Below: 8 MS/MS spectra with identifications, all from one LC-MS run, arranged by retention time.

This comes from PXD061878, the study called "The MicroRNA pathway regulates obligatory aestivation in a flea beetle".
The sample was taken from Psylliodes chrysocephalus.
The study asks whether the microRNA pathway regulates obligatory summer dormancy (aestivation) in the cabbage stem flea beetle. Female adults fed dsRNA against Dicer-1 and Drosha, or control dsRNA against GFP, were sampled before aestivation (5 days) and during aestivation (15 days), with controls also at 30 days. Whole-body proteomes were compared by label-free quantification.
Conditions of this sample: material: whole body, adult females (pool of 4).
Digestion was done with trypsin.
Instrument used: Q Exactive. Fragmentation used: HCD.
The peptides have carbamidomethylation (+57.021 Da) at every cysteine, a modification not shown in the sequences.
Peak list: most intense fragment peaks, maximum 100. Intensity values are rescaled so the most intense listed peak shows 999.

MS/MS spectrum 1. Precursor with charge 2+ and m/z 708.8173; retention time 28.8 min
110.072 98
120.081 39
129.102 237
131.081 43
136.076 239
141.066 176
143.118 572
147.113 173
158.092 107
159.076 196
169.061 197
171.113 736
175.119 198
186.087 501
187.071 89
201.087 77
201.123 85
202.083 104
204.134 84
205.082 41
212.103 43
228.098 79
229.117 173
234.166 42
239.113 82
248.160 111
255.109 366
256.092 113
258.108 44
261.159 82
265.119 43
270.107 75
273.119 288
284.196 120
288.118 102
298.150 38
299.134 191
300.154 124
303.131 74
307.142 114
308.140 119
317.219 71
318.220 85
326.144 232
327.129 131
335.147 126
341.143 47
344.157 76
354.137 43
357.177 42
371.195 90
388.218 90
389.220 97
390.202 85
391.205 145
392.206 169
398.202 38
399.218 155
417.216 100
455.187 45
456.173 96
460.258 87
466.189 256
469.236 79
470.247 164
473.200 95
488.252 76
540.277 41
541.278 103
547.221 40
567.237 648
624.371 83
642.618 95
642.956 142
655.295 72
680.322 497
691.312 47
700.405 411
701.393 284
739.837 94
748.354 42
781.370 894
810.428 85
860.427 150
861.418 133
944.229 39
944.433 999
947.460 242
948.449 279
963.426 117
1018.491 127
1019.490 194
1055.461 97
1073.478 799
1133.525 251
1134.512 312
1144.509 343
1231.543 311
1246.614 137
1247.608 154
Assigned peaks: 175.119 -> y1+ +R; 335.147 -> y2+ +C; 466.189 -> y3+ +M; 567.237 -> y4+ +T; 680.322 -> y5+ +I; 781.370 -> y6+ +T; 944.433 -> y7+ +Y; 1073.478 -> y8+ +E; 1144.509 -> y9+ +A; 1231.543 -> y10+ +S; 186.087 -> b2+ +AN; 273.119 -> b3+ +S; 344.157 -> b4+ +A; 473.200 -> b5+ +E; 1055.461 -> y8-H2O+; 169.061 -> b2-NH3+; 255.109 -> b3-H2O+; 256.092 -> b3-NH3+; 326.144 -> b4-H2O+; 327.129 -> b4-NH3+; 455.187 -> b5-H2O+; 456.173 -> b5-NH3+; 158.092 -> a2+; 131.081 -> SA-CO internal; 141.066 -> SA-H2O internal; 159.076 -> SA internal; 201.087 -> AE internal; 202.083 -> NS internal; 265.119 -> YT internal; 270.107 -> SAE-H2O internal; 288.118 -> SAE internal; 136.076 -> Imm-Y
Candidate peptides:
1. ANSAEYTITMCR: near certain
Mass error: +1.9 ppm
Species: Psylliodes chrysocephalus

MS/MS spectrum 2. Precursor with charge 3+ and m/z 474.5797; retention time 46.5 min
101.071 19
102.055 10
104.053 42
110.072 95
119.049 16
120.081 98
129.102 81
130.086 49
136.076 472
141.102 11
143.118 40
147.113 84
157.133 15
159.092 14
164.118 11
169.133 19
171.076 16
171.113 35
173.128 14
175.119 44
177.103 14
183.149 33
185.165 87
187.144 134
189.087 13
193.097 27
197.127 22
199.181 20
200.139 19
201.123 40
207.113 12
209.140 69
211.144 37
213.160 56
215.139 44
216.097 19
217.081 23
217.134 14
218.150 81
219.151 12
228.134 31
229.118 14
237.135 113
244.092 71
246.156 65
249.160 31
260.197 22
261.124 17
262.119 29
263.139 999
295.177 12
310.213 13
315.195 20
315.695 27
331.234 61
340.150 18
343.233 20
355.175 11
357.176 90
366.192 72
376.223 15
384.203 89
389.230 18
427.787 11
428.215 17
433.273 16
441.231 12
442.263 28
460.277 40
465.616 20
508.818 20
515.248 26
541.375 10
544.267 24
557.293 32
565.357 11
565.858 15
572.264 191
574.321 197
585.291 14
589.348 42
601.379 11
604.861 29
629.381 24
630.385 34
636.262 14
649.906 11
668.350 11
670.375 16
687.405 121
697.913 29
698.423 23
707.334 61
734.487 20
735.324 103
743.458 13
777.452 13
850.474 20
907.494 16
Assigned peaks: 147.113 -> y1+ +K; 218.150 -> y2+ +A; 331.234 -> y3+ +L; 460.277 -> y4+ +E; 574.321 -> y5+ +N; 687.405 -> y6+ +L; 850.474 -> y7+ +Y; 907.494 -> y8+ +G; 237.135 -> b2+ +HV; 384.203 -> b3+ +F; 515.248 -> b4+ +M; 572.264 -> b5+ +G; 735.324 -> b6+ +Y; 129.102 -> y1-H2O+; 130.086 -> y1-NH3+; 200.139 -> y2-H2O+; 201.123 -> y2-NH3+; 442.263 -> y4-H2O+; 557.293 -> y5-NH3+; 670.375 -> y6-NH3+; 366.192 -> b3-H2O+; 209.140 -> a2+; 544.267 -> a5+; 707.334 -> a6+; 216.097 -> NE-CO internal; 228.134 -> LN internal; 244.092 -> NE internal; 357.176 -> LNE internal; 428.215 -> NELA internal; 102.055 -> Imm-E; 104.053 -> Imm-M; 110.072 -> Imm-H; 120.081 -> Imm-F; 136.076 -> Imm-Y; 219.151 -> y2+ M+1
Candidate peptides:
1. HVFMGYLNELAK: near certain
Mass error: -0.0 ppm
Species: Psylliodes chrysocephalus

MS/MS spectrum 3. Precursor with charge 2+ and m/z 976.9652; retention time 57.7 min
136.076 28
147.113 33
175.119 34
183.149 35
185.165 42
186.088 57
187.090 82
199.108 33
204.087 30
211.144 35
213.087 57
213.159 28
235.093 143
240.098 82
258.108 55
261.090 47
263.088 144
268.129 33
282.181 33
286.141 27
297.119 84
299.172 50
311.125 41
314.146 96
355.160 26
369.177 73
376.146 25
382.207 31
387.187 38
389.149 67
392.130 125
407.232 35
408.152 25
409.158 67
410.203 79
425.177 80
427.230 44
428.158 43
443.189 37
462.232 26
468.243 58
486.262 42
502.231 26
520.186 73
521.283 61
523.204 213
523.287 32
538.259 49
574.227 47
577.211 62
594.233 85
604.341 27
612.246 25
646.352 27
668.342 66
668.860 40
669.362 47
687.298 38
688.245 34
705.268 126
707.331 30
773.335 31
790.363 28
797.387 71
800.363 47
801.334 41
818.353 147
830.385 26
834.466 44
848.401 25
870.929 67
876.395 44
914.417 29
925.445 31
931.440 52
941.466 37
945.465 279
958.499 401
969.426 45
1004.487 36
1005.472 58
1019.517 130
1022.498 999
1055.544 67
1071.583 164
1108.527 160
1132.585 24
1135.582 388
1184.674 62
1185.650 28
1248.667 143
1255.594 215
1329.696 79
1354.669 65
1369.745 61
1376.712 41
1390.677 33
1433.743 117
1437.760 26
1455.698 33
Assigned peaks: 147.113 -> y1+ +K; 407.232 -> y3+ +M(+15.99)L; 668.342 -> y5+ +FN; 797.387 -> y6+ +E; 925.445 -> y7+ +Q; 1022.498 -> y8+ +P; 1135.582 -> y9+ +L; 1248.667 -> y10+ +I; 1376.712 -> y11+ +Q; 1433.743 -> y12+ +G; 263.088 -> b2+ +MM; 392.130 -> b3+ +E; 520.186 -> b4+ +Q; 577.211 -> b5+ +G; 705.268 -> b6+ +Q; 818.353 -> b7+ +I; 931.440 -> b8+ +L; 604.341 -> y5-CH4SO+; 958.499 -> y8-CH4SO+; 1004.487 -> y8-H2O+; 1005.472 -> y8-NH3+; 1071.583 -> y9-CH4SO+; 1184.674 -> y10-CH4SO+; 1369.745 -> y12-CH4SO+; 688.245 -> b6-NH3+; 801.334 -> b7-NH3+; 914.417 -> b8-NH3+; 235.093 -> a2+; 790.363 -> a7+; 299.172 -> GQI internal; 314.146 -> QGQ internal; 355.160 -> PQE internal; 389.149 -> MEQ internal; 427.230 -> QGQI internal; 443.189 -> EQGQ internal; 468.243 -> LPQE internal; 502.231 -> PQEF internal
Candidate peptides:
1. MMEQGQILPQEFNM(+15.99)LK: near certain
Mass error: -2.4 ppm
Species: Psylliodes chrysocephalus

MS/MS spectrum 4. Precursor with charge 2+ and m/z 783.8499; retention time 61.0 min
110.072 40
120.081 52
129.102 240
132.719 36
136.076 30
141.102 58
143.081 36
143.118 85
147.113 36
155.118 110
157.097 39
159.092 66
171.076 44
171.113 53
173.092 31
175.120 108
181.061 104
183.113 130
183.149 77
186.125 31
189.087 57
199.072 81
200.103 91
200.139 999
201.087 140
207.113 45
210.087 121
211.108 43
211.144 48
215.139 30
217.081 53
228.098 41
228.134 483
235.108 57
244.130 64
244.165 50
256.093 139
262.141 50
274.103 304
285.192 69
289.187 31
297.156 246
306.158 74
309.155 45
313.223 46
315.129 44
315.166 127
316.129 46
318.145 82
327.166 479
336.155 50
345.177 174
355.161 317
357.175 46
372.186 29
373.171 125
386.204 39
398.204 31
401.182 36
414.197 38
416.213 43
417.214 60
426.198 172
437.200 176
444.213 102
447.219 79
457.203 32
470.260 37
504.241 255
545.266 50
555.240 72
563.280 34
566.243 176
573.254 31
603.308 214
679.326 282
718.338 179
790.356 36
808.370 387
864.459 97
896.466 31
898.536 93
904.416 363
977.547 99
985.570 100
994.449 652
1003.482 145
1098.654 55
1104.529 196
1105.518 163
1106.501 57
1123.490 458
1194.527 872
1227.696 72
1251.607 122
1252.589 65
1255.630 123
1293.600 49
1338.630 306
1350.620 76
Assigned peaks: 175.120 -> y1+ +R; 306.158 -> y2+ +M; 437.200 -> y3+ +M; 566.243 -> y4+ +E; 679.326 -> y5+ +L; 808.370 -> y6+ +E; 994.449 -> y7+ +W; 1123.490 -> y8+ +E; 1194.527 -> y9+ +A; 1293.600 -> y10+ +V; 1350.620 -> y11+ +G; 217.081 -> b2+ +ES; 274.103 -> b3+ +G; 373.171 -> b4+ +V; 444.213 -> b5+ +A; 573.254 -> b6+ +E; 790.356 -> y6-H2O+; 199.072 -> b2-H2O+; 256.093 -> b3-H2O+; 355.161 -> b4-H2O+; 426.198 -> b5-H2O+; 555.240 -> b6-H2O+; 189.087 -> a2+; 345.177 -> a4+; 416.213 -> a5+; 244.130 -> SGV internal; 357.175 -> GVAE internal; 159.092 -> Imm-W
Candidate peptides:
1. ESGVAEWELEMMR: near certain
Mass error: -0.1 ppm
Species: Psylliodes chrysocephalus
Probably co-isolated: NISFTVWDVGGQDK [z=2] - 147.113 -> y1+; 228.134 -> b2+; 262.141 -> y2+; 315.166 -> b3+; 447.219 -> y4+; 504.241 -> y5+; 563.280 -> b5+; 603.308 -> y6+; 718.338 -> y7+; 904.416 -> y8+; 1003.482 -> y9+; 1104.529 -> y10+; 1251.607 -> y11+; 1338.630 -> y12+

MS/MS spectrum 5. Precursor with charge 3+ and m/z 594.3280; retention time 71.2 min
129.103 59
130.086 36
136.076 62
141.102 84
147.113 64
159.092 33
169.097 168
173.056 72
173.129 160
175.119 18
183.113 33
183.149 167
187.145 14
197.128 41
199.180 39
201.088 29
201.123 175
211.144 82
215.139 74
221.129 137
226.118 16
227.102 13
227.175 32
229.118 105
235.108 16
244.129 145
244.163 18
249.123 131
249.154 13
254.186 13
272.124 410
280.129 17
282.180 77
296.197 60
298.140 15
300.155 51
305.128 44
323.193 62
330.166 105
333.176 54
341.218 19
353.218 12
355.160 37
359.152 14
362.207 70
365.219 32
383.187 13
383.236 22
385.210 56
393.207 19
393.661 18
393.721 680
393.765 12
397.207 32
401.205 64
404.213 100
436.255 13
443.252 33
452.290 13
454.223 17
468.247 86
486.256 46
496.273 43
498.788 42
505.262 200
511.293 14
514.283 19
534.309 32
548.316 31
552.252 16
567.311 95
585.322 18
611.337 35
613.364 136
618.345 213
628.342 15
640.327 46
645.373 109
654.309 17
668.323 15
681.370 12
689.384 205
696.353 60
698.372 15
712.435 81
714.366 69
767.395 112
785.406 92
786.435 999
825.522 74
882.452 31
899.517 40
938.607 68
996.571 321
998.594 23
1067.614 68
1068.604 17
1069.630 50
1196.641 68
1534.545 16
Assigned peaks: 147.113 -> y1+ +K; 333.176 -> y3+ +GE; 404.213 -> y4+ +A; 505.262 -> y5+ +T; 618.345 -> y6+ +I; 689.384 -> y7+ +A; 786.435 -> y8+ +P; 393.721 -> y8++; 899.517 -> y9+ +L; 996.571 -> y10+ +P; 498.788 -> y10++; 1067.614 -> y11+ +A; 534.309 -> y11++; 1196.641 -> y12+ +E; 173.056 -> b2+ +DG; 272.124 -> b3+ +V; 385.210 -> b4+ +L; 486.256 -> b5+ +T; 585.322 -> b6+ +V; 714.366 -> b7+ +E; 785.406 -> b8+ +A; 882.452 -> b9+ +P; 129.103 -> y1-H2O+; 130.086 -> y1-NH3+; 468.247 -> b5-H2O+; 567.311 -> b6-H2O+; 696.353 -> b7-H2O+; 767.395 -> b8-H2O+; 244.129 -> a3+; 141.102 -> AP-CO internal; 169.097 -> AP internal; 173.129 -> TV-CO internal; 183.113 -> TV-H2O internal; 183.149 -> PL-CO internal; 187.145 -> LT-CO internal; 197.128 -> LT-H2O internal; 201.088 -> EA internal; 201.123 -> TV internal; 211.144 -> PL internal; 215.139 -> LT internal; 229.118 -> VE internal; 280.129 -> EAP-H2O internal; 282.180 -> APL internal; 298.140 -> EAP internal; 300.155 -> VEA internal; 330.166 -> TVE internal; 397.207 -> VEAP internal; 401.205 -> TVEA internal; 443.252 -> LTVE internal
Candidate peptides:
1. DGVLTVEAPLPAITAGEK: near certain
Mass error: +0.2 ppm
Species: Psylliodes chrysocephalus

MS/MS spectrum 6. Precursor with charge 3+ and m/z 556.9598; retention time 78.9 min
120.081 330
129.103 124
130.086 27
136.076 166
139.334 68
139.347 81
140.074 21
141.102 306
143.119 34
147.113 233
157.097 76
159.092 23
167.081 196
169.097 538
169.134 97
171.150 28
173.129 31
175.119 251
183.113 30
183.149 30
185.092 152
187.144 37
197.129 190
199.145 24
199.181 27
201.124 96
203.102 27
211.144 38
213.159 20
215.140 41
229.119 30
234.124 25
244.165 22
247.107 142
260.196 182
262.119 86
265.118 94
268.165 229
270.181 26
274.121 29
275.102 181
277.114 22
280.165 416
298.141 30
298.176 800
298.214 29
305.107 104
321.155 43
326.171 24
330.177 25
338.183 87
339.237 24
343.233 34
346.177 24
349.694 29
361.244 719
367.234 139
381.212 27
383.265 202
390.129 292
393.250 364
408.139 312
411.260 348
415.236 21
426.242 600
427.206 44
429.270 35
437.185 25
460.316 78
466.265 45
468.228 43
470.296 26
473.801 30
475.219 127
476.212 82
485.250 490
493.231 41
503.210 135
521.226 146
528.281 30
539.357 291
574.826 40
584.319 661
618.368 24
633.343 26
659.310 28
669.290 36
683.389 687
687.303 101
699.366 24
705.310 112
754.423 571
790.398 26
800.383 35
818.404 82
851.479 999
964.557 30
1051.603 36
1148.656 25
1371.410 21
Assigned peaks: 175.119 -> y1+ +R; 338.183 -> y2+ +Y; 485.250 -> y3+ +F; 584.319 -> y4+ +V; 683.389 -> y5+ +V; 754.423 -> y6+ +A; 851.479 -> y7+ +P; 426.242 -> y7++; 964.557 -> y8+ +L; 1051.603 -> y9+ +S; 1148.656 -> y10+ +P; 574.826 -> y10++; 408.139 -> b3+ +EYD; 521.226 -> b4+ +L; 705.310 -> b6+ +PS; 321.155 -> y2-NH3+; 468.228 -> y3-NH3+; 275.102 -> b2-H2O+; 390.129 -> b3-H2O+; 503.210 -> b4-H2O+; 687.303 -> b6-H2O+; 800.383 -> b7-H2O+; 265.118 -> a2+; 493.231 -> a4+; 141.102 -> PA-CO internal; 157.097 -> PS-CO internal; 167.081 -> PS-H2O internal; 169.097 -> PA internal; 171.150 -> VV-CO internal; 173.129 -> SL-CO internal; 183.113 -> SL-H2O internal; 183.149 -> LP-CO internal; 185.092 -> PS internal; 199.145 -> VV internal; 201.124 -> SL internal; 211.144 -> LP internal; 229.119 -> DL internal; 268.165 -> PAV internal; 270.181 -> AVV internal; 280.165 -> LPS-H2O internal; 298.176 -> LPS internal; 326.171 -> DLP internal; 367.234 -> PAVV internal; 411.260 -> LPSL internal; 466.265 -> PSLPA internal; 120.081 -> Imm-F; 136.076 -> Imm-Y
Candidate peptides:
1. EYDLPSLPAVVFYR: near certain
Mass error: +1.0 ppm
Species: Psylliodes chrysocephalus

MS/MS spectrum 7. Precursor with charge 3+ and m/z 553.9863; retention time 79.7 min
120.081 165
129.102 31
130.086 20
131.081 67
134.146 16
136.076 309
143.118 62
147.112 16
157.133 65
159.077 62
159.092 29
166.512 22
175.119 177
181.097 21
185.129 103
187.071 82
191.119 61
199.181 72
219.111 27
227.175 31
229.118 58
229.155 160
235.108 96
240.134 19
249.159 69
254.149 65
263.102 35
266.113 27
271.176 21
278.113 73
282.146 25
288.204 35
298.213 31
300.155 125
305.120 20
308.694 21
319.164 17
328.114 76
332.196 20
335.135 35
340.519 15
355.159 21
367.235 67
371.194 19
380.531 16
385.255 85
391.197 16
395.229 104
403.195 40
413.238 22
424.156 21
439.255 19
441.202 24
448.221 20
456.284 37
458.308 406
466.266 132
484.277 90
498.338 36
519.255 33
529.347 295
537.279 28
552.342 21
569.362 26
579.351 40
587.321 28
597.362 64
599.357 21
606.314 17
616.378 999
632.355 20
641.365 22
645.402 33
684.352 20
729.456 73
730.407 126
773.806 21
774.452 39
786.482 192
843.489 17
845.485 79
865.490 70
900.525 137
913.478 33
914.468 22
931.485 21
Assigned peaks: 175.119 -> y1+ +R; 288.204 -> y2+ +L; 458.308 -> y4+ +GL; 529.347 -> y5+ +A; 616.378 -> y6+ +S; 308.694 -> y6++; 729.456 -> y7+ +L; 786.482 -> y8+ +G; 900.525 -> y9+ +N; 187.071 -> b2+ +EG; 300.155 -> b3+ +I; 413.238 -> b4+ +L; 484.277 -> b5+ +A; 597.362 -> b6+ +L; 931.485 -> b9+ +YNG; 271.176 -> y2-NH3+; 599.357 -> y6-NH3+; 282.146 -> b3-H2O+; 395.229 -> b4-H2O+; 466.266 -> b5-H2O+; 579.351 -> b6-H2O+; 913.478 -> b9-H2O+; 914.468 -> b9-NH3+; 159.077 -> a2+; 456.284 -> a5+; 569.362 -> a6+; 157.133 -> LA-CO internal; 185.129 -> LA internal; 199.181 -> IL-CO internal; 227.175 -> IL internal; 278.113 -> YN internal; 298.213 -> ILA internal; 335.135 -> YNG internal; 391.197 -> LYN internal; 448.221 -> LYNG internal; 136.076 -> Imm-Y
Candidate peptides:
1. EGILALYNGLSAGLLR: near certain
Mass error: +0.9 ppm
Species: Psylliodes chrysocephalus

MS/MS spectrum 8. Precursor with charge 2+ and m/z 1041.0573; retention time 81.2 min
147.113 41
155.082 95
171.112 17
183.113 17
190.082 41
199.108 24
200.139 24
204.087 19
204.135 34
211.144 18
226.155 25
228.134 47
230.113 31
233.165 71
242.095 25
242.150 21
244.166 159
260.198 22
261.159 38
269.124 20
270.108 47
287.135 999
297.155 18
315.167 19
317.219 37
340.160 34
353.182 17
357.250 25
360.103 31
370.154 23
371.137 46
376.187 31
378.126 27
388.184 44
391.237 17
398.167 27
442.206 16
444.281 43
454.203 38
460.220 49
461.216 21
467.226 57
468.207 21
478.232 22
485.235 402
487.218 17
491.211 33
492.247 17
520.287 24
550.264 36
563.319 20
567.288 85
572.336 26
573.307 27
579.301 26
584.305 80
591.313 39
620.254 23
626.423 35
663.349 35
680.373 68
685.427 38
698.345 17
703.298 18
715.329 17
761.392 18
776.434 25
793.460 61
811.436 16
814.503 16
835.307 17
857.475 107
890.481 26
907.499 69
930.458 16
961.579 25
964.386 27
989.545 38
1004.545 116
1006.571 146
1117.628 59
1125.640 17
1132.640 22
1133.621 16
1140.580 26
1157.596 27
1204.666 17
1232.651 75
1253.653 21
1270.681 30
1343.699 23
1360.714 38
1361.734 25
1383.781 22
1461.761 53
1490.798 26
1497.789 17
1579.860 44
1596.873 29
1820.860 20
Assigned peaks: 190.082 -> y2+ +GN; 287.135 -> y3+ +P; 388.184 -> y4+ +T; 485.235 -> y5+ +P; 584.305 -> y6+ +V; 698.345 -> y7+ +N; 811.436 -> y8+ +L; 1490.798 -> y15+; 228.134 -> b2+ +QV; 315.167 -> b3+ +S; 478.232 -> b4+ +Y; 591.313 -> b5+ +L; 1157.596 -> b11+; 1270.681 -> b12+ +L; 1596.873 -> b15+ +LNV; 269.124 -> y3-H2O+; 270.108 -> y3-NH3+; 467.226 -> y5-H2O+; 468.207 -> y5-NH3+; 1133.621 -> y11-H2O+; 297.155 -> b3-H2O+; 460.220 -> b4-H2O+; 573.307 -> b5-H2O+; 1140.580 -> b11-NH3+; 1253.653 -> b12-NH3+; 1579.860 -> b15-NH3+; 200.139 -> a2+; 563.319 -> a5+; 155.082 -> PG internal; 171.112 -> PT-CO internal; 199.108 -> PT internal; 211.144 -> LP internal; 340.160 -> PGGQ internal; 353.182 -> PTPG internal; 454.203 -> PGGQN internal; 567.288 -> PGGQNL internal
Candidate peptides:
1. QVSYLPGGQNLLLNVPTPGN: very likely
2. VQSYLPGGQNLLLNVPTPGN: long shot
The order of two neighbouring residues is in doubt.
Mass error: +2.3 ppm
Species: Psylliodes chrysocephalus